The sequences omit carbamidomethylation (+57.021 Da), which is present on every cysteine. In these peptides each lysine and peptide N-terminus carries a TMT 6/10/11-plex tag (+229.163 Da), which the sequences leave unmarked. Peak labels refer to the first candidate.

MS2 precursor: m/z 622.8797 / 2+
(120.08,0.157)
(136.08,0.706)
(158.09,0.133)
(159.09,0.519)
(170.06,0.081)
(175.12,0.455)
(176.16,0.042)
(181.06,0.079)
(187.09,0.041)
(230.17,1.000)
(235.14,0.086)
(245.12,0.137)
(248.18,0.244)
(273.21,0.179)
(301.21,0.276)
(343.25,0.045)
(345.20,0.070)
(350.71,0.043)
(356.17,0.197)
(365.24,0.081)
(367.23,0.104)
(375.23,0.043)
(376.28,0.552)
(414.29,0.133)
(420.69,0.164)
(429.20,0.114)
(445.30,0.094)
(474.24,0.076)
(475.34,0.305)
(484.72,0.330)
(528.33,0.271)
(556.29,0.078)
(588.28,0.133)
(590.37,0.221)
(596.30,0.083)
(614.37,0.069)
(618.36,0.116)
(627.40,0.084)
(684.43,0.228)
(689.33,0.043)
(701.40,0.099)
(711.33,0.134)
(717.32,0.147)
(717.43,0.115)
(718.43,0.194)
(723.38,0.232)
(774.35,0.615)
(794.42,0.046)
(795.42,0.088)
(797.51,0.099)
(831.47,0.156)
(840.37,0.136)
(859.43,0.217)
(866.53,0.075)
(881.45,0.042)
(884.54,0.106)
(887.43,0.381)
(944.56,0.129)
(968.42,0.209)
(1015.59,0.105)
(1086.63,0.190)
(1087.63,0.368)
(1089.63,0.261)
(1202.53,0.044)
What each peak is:
y1-NH3 158.09
y1 175.12
intact tag 230.17
y2-NH3 245.12
a1 273.21
b1 301.21
b2 414.29
b3 528.33
parent-NH3^2+ 614.37
y6 618.36
b4 627.40
b5 684.43
y7 717.43
b6 797.51
y8 831.47
b7-H2O 866.53
b7 884.54
y9 944.56
Peptide matches:
- AINVGLSVSR [0.99]
Mods: only the fixed ones | Calculated mass: 1243.7451 Da | Explained intensity: 31% | Backbone bonds with an ion: 8 of 9 | Protein's organism: Homo sapiens

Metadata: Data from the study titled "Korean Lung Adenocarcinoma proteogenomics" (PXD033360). The sample was obtained from Homo sapiens. Experimental condition: material: lung tissue; clinical group: never-smoker lung adenocarcinoma without EGFR or ALK alteration; extract: tryptic peptides, high-pH reversed-phase fraction, global proteome; fraction: 11. enzyme=trypsin. Which instrument and fragmentation? Q Exactive and HCD.